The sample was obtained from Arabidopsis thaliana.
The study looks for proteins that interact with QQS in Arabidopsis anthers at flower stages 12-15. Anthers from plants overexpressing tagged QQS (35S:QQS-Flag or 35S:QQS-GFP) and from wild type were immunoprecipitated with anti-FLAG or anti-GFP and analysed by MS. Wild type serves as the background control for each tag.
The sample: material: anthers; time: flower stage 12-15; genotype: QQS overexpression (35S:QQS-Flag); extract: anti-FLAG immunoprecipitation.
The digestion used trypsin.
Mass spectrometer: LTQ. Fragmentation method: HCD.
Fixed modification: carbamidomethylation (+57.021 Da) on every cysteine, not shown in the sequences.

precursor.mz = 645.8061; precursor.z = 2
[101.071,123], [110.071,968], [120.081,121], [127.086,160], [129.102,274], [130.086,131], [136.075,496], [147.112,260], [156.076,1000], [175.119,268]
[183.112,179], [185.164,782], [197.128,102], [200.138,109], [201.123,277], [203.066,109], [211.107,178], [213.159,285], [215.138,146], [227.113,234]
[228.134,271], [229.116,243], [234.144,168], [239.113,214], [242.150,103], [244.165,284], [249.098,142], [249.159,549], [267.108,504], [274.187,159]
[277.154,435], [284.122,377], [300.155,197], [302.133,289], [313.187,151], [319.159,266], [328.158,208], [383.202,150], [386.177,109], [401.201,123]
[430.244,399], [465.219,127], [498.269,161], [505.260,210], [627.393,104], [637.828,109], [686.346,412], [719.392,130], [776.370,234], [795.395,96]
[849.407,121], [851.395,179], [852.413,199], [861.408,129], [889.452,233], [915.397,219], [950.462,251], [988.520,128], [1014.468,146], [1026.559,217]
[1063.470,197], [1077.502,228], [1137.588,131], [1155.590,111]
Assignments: y1-H2O = 129.102 | y1-NH3 = 130.086 | y1 = 147.112 | a2 = 200.138 | b2-NH3 = 211.107 | b2 = 228.134 | y3 = 430.244 | y8 = 861.408 | y10 = 1063.470
Call: LNSDGTASDPWK
Confidence: fairly confident
Modifications: none; Chemical formula: C55H83N15O21; Theoretical neutral mass: 1289.5888 Da; Cleavages seen: 4 of 11; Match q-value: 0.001
Probably mixed in: IVDNETISVDGK (2+), giving b2 = 213.159 | y3 = 319.159 | y5 = 505.260 | y7 = 719.392 | y10 = 1077.502